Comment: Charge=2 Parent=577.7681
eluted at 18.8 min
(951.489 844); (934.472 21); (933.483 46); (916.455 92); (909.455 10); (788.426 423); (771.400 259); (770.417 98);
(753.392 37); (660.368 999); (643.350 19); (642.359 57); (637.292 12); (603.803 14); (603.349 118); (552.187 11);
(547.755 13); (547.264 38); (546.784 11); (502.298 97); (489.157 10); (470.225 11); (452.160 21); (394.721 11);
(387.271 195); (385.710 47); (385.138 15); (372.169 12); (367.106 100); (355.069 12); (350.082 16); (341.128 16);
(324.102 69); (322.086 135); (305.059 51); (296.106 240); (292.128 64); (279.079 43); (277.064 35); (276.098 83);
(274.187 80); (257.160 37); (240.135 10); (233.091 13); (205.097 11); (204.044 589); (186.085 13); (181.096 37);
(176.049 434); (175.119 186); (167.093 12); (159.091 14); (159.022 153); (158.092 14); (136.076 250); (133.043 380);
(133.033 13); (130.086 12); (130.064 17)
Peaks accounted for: 175.119 y1, 274.187 y2, 387.271 y3, 502.298 y4, 603.349 y5, 660.368 y6, 788.426 y7, 394.721 y7^2+, 951.489 y8, 204.044 b1, 367.106 b2, 552.187 b4, 158.092 y1-NH3, 257.160 y2-NH3, 642.359 y6-H2O, 770.417 y7-H2O, 771.400 y7-NH3, 385.710 y7-H2O^2+, 933.483 y8-H2O, 934.472 y8-NH3, 176.049 a1, 186.085 int QG, 292.128 int YQ, 133.043 imm(C(cam)), 136.076 imm(Y)
Best candidate: [+43.0058]-C[+57.0215]YQGTDIVR
Confidence: fairly confident, 90%
Chemical formula: C47H75N15O17S | Theoretical neutral mass: 1153.5186 Da | Mass error: +2.6 ppm | Intensity explained: 80% | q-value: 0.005 | From protein: ADAMTS-like protein 2 (Adamtsl2, Q7TSK7) | Location: 886-894 | Species: Mus musculus | Precursor neutral mass: 1153.522 Da | Residues the ladder does not order: none

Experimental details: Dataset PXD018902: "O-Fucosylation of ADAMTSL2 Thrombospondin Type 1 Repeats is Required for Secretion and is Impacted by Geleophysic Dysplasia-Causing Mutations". This one is from Mus musculus. The sample: strain: HEK293T (expression host); material: purified recombinant ADAMTSL2-Myc-6xHis protein. Protein cleavage by trypsin. For these measurements the instrument was Q Exactive and fragmentation was done by HCD.